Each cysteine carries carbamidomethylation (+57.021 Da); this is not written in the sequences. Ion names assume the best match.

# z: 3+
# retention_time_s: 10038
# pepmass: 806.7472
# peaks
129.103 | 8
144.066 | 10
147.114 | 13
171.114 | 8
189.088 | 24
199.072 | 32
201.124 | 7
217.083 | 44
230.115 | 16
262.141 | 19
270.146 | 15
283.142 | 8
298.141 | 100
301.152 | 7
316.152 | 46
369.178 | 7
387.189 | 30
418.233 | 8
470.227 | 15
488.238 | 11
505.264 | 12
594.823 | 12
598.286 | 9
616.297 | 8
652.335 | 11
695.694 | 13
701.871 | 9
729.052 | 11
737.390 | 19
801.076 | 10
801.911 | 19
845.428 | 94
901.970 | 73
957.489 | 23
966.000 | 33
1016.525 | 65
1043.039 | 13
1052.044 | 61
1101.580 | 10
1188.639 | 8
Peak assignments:
mz,ion
147.114,y1 +K
262.141,y2 +D
418.233,y4 +GV
505.264,y5 +S
1188.639,y12
594.823,y12^2
652.335,y13^2 +D
701.871,y14^2 +V
737.390,y15^2 +A
801.911,y16^2 +E
845.428,y17^2 +S
901.970,y18^2 +L
966.000,y19^2 +Q
1016.525,y20^2 +T
1052.044,y21^2 +A
1101.580,y22^2 +V
217.083,b2 +DT
316.152,b3 +V
387.189,b4 +A
488.238,b5 +T
616.297,b6 +Q
957.489,b19^2
129.103,y1-H2O
1043.039,y21-H2O^2
199.072,b2-H2O
298.141,b3-H2O
369.178,b4-H2O
470.227,b5-H2O
598.286,b6-H2O
189.088,a2
801.076,precursor-NH3^3
171.114,internal-VA
201.124,internal-TV
230.115,internal-TQ
283.142,internal-ATQ-H2O
301.152,internal-ATQ
Sequence: DTVATQLSEAVDATRGAVQSGVDK (99%)
PTMs: none; Formula: C99H168N30O40; Theoretical neutral mass: 2417.2034 Da; Mass error: +6.8 ppm; Explained intensity: 95%; Residues the ladder does not order: D1-T2, A13-Q19, G21-V22

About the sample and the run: Derived from Homo sapiens. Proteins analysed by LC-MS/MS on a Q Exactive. Recorded for this sample: method: Q Exactive, LC-MS/MS. Proteolysis: trypsin. The data were collected using HCD fragmentation.